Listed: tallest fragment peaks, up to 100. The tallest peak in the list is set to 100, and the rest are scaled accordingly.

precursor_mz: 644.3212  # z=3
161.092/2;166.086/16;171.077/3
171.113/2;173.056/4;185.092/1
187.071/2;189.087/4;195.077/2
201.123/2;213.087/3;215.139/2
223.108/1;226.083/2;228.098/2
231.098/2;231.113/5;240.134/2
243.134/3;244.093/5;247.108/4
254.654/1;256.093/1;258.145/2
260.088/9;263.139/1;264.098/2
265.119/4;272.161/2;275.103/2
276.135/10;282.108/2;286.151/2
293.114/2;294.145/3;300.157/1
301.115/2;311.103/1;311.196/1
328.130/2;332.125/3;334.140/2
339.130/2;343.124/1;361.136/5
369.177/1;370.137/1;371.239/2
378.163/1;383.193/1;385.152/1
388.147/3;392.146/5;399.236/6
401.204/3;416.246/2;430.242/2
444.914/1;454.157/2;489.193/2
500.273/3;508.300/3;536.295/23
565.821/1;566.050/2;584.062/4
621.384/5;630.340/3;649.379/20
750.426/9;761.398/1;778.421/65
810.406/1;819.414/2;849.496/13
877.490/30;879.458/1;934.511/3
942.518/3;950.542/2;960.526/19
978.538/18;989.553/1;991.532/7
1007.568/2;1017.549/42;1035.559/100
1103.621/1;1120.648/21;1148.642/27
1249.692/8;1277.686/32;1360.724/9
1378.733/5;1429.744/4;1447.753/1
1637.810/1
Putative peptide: REIHLEVTGLETSGDQF
Est. probability: 99%
Modifications: none | Calculated monoisotopic mass: 1929.9432 Da | Matched intensity: 87% | Cleavages seen: 13 of 16 | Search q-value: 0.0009 | Source protein: K Homology domain-containing protein (CELE_E02D9.1, Q8MXD9) | Measured neutral mass: 1929.942 Da | Order taken from the database: R1-E2, S13-D15
Matched peaks:
161.092: internal-TS-CO
166.086: y1
171.077: internal-TS-H2O
171.113: internal-GL
173.056: internal-GD
189.087: internal-TS
201.123: internal-VT
213.087: internal-ET-H2O
215.139: internal-EI-CO
231.098: internal-ET
240.134: internal-VTG-H2O
243.134: internal-EI
244.093: internal-DQ
258.145: internal-VTG
260.088: internal-SGD
272.161: internal-TGL
276.135: y2-H2O
286.151: b2
294.145: y2
300.157: internal-GLE
301.115: internal-GDQ
361.136: internal-TSGD
371.239: a3
388.147: internal-SGDQ
392.146: y3-NH3
399.236: b3
401.204: internal-TGLE
430.242: b7-H2O++
508.300: a4
536.295: b4
565.821: b10-H2O++
621.384: a5
630.340: b11-H2O++
649.379: b5
750.426: a6
761.398: b6-NH3
778.421: b6
810.406: b15-H2O++
819.414: b15++
849.496: a7
877.490: b7
950.542: a8
960.526: b8-H2O
978.538: b8
1007.568: a9
1017.549: b9-H2O
1035.559: b9
1120.648: a10
1148.642: b10
1249.692: a11
1277.686: b11
1360.724: b12-H2O
1378.733: b12
1447.753: b13-H2O
1637.810: b15

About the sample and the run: Sample from Caenorhabditis elegans. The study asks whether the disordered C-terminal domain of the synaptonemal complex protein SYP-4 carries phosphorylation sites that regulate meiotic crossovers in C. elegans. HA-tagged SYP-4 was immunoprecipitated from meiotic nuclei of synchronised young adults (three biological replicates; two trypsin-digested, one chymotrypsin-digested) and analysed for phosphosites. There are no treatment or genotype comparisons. Sample details: strain: syp-4::ha(ie29); gfp::cosa-1(meIs8); genotype: HA-tagged SYP-4, GFP-tagged COSA-1; material: meiotic nuclei from germline; time: young adult (48 hours after L1); medium: peptone-enriched nematode growth medium with E. coli OP50; treatment: bait: anti-HA antibody (SYP-4::HA); extract: anti-HA immunoprecipitation, in-gel digestion. The enzyme used for digestion was chymotrypsin.